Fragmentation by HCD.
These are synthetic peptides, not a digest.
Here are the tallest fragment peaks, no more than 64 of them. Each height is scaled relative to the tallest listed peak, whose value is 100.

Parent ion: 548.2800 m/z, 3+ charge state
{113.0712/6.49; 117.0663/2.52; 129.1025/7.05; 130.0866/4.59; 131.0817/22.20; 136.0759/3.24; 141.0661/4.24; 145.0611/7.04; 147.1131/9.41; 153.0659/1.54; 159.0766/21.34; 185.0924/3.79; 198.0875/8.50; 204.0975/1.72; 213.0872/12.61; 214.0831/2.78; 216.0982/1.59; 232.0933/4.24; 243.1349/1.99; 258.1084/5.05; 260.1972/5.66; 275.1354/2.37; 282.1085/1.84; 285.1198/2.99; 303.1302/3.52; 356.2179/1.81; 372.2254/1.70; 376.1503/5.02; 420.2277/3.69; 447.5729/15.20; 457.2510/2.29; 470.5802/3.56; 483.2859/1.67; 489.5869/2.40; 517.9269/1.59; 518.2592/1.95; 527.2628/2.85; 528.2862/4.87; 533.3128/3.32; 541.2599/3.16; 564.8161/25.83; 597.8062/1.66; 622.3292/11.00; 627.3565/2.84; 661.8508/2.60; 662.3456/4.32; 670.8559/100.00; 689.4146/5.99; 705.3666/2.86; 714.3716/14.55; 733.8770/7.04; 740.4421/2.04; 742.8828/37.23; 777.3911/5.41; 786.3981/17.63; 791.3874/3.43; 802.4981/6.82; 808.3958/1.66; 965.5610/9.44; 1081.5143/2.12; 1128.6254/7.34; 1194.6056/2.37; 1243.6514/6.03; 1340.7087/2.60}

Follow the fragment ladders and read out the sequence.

Precursor m/z 548.2800 at 3+ works out to 1641.818 Da neutral mass.

y-ion ladder, read starting at the C-terminus, from H2O plus a proton (19.018):
y1 147.1131: +128.0953 = K
y2 260.1972: +113.0841 = L/I
y3 420.2277: +160.0305 = C(+57.02)
y4 533.3128: +113.0851 = L/I
y5 689.4146: +156.1018 = R
y6 802.4981: +113.0835 = L/I
y7 965.5610: +163.0629 = Y
y8 1128.6254: +163.0644 = Y
y9 1243.6514: +115.0260 = D
y10 1340.7087: +97.0573 = P
The whole peptide (MH+) lies 302.12 above the last y ion, matching residues not identified by this step

Reading from the N-terminal end, the b series starts at a proton (1.007):
b2 159.0766: +158.0693 = perhaps A + S, or G + T (order unknown)
b3 216.0982: +57.0216 = G
b4 303.1302: +87.0320 = S

Putting the steps together: <158.0693>GSPDYYLRLC[+57.0215]LK. This is not a full sequence. Leu and Ile weigh the same, so both are written L.

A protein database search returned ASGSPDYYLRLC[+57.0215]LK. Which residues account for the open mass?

158.0693 Da is AS, whose residues add up to 158.069.
Calculated mass 1641.818 Da; observed 1641.818 Da.

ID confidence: 99%
Peak labels:
* 147.1131 = y1
* 260.1972 = y2
* 420.2277 = y3
* 533.3128 = y4
* 689.4146 = y5
* 802.4981 = y6
* 965.5610 = y7
* 483.2859 = y7(2+)
* 1128.6254 = y8
* 564.8161 = y8(2+)
* 1243.6514 = y9
* 622.3292 = y9(2+)
* 1340.7087 = y10
* 670.8559 = y10(2+)
* 714.3716 = y11(2+)
* 742.8828 = y12(2+)
* 786.3981 = y13(2+)
* 159.0766 = b2
* 216.0982 = b3
* 303.1302 = b4
* 129.1025 = y1-H2O
* 130.0866 = y1-NH3
* 661.8508 = y10-H2O(2+)
* 662.3456 = y10-NH3(2+)
* 705.3666 = y11-H2O(2+)
* 733.8770 = y12-H2O(2+)
* 777.3911 = y13-H2O(2+)
* 141.0661 = b2-H2O
* 198.0875 = b3-H2O
* 285.1198 = b4-H2O
* 131.0817 = a2
* 275.1354 = a4
* 117.0663 = int(SG-CO)
* 145.0611 = int(SG)
* 185.0924 = int(SP)
* 213.0872 = int(PD)
* 214.0831 = int(SGS-H2O)
* 232.0933 = int(SGS)
* 376.1503 = int(PDY)
* 808.3958 = int(PDYYLR)
* 136.0759 = Y immonium